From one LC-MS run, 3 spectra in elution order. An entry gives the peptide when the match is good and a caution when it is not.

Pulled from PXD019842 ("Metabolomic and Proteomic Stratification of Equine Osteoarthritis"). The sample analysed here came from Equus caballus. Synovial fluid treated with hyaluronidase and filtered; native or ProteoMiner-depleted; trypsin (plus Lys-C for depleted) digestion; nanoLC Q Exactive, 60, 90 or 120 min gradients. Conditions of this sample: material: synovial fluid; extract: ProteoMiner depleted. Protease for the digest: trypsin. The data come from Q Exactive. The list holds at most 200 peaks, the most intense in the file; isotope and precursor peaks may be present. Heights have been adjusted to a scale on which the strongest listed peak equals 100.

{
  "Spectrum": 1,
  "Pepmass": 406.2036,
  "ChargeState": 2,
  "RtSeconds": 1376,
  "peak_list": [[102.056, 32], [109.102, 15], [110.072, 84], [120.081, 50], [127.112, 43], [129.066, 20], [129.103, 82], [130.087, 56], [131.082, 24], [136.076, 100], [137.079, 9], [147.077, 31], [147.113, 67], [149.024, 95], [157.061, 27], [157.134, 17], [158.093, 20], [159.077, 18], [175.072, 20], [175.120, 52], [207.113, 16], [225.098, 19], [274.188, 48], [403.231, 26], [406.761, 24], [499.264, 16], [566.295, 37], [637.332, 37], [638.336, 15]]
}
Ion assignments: 102.056 = immonium E, 136.076 = immonium Y, 137.079 = immonium Y M+1, 147.077 = a2+, 157.061 = b2-H2O+, 158.093 = y1-NH3+, 175.072 = b2+, 175.120 = y1+, 274.188 = y2+, 403.231 = y3+, 566.295 = y4+, 637.332 = y5+, 638.336 = y5+ M+1
ID: SSAYEVR
How sure: probable
Elemental formula: C34H54N10O13 | Monoisotopic mass: 810.3872 Da | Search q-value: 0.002 | Species: Equus caballus

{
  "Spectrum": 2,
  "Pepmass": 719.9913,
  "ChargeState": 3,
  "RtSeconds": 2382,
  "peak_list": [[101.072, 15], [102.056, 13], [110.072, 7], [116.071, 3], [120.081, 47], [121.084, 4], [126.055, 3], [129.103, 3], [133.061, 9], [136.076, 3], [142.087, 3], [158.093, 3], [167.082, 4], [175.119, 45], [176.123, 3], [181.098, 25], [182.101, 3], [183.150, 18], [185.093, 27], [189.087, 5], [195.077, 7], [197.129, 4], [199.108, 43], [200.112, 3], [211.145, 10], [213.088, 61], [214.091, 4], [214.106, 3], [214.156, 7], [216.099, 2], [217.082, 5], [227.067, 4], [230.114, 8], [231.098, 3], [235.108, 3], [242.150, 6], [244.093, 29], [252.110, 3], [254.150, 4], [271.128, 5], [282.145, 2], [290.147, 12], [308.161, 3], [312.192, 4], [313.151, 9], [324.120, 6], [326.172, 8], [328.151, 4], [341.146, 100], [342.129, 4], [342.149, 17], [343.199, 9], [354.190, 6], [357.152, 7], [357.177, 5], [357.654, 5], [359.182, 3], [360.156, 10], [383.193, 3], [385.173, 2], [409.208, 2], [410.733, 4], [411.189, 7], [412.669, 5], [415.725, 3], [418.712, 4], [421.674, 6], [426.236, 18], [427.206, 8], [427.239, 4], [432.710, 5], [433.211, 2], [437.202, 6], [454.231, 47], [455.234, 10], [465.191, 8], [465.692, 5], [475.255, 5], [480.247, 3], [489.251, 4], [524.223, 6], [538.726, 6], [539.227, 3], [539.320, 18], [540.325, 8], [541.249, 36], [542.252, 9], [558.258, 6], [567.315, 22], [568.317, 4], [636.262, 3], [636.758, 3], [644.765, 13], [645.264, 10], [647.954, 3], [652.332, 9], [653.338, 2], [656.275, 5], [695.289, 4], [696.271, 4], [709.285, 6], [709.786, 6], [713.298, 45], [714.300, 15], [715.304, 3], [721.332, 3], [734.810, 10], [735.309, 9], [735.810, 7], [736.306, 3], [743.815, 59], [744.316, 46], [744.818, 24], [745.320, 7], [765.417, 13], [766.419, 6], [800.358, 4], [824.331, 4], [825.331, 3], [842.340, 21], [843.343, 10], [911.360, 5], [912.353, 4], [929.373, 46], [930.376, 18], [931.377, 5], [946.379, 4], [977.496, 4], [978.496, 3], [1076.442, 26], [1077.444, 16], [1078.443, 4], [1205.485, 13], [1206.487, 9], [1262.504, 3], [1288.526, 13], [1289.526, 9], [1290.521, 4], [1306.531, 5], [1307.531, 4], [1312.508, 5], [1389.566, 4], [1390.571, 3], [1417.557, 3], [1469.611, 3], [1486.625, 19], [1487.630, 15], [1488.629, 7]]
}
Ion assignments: nothing assigned
ID: no reliable match

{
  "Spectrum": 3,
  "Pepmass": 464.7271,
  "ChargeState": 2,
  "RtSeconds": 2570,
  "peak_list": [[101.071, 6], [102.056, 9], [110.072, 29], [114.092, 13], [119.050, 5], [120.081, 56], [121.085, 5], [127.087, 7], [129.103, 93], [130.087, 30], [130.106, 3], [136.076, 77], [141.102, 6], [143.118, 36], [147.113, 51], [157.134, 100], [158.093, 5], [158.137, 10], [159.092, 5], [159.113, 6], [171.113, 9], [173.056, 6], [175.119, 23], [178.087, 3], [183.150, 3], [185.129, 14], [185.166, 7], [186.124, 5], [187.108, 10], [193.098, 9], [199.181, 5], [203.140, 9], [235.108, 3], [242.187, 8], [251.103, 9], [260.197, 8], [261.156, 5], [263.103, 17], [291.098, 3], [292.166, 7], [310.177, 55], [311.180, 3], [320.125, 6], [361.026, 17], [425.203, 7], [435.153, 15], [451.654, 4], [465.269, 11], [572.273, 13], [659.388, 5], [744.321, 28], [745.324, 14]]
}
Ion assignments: 120.081 = immonium F, 121.085 = immonium F M+1, 129.103 = y1-H2O+, 130.087 = y1-NH3+, 130.106 = y1-H2O+ M+1, 136.076 = immonium Y, 143.118 = int. LG-CO, 147.113 = y1+, 157.134 = a2+, 158.137 = a2+ M+1, 171.113 = int. LG, 173.056 = int. GD, 185.129 = b2+, 235.108 = int. DF-CO, 263.103 = int. DF, 292.166 = y2-H2O+, 310.177 = y2+, 311.180 = y2+ M+1, 320.125 = int. GDF, 425.203 = y3+, 435.153 = int. GDFD, 572.273 = y4+, 744.321 = y6+, 745.324 = y6+ M+1
ID: ALGDFDYK
How sure: probable
Elemental formula: C43H61N9O14 | Monoisotopic mass: 927.4338 Da | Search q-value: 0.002 | Species: Equus caballus